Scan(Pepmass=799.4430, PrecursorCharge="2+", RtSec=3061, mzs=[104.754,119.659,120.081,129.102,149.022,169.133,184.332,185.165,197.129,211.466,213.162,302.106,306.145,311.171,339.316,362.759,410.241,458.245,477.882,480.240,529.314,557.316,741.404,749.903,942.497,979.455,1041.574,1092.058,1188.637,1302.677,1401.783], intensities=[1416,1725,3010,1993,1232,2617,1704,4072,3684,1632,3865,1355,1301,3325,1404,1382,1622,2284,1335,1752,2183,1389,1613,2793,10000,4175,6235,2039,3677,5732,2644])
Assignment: VPVNFVGSISYFLR
Chance of being right: 90%
Not ruled out: none found
Modifications: none; Formula: C77H116N18O19; Precursor error: +3.1 ppm; Intensity explained: 56%; Bond coverage: 6 of 13; Protein: N-acetylglucosamine kinase (Celly_2599, F0R9S1); Position in protein: 237-250; Organism: Cellulophaga lytica; Precursor neutral mass: 1596.871 Da
Matched peaks:
| m/z | ion |
|---|---|
| 942.497 | y8 |
| 1041.574 | y9 |
| 1188.637 | y10 |
| 1302.677 | y11 |
| 749.903 | y13++ |
| 197.129 | b2 |
| 410.241 | b4 |
| 557.316 | b5 |
| 741.404 | y13-NH3++ |
| 169.133 | a2 |
| 529.314 | a5 |
| 311.171 | PVN internal |
| 120.081 | imm F |

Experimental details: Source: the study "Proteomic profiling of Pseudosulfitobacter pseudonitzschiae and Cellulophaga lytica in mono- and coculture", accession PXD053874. The study covers Cellulophaga lytica and Pseudosulfitobacter pseudonitzschiae. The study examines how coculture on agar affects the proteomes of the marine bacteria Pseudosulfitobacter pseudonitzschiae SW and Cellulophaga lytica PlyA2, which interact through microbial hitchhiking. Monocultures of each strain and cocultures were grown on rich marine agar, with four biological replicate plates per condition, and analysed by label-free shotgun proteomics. Recorded for this sample: material: cells from agar colonies; medium: RMAR agar (1.2% agar). The sample was digested using trypsin. Instrument: Orbitrap Exploris 480, HCD.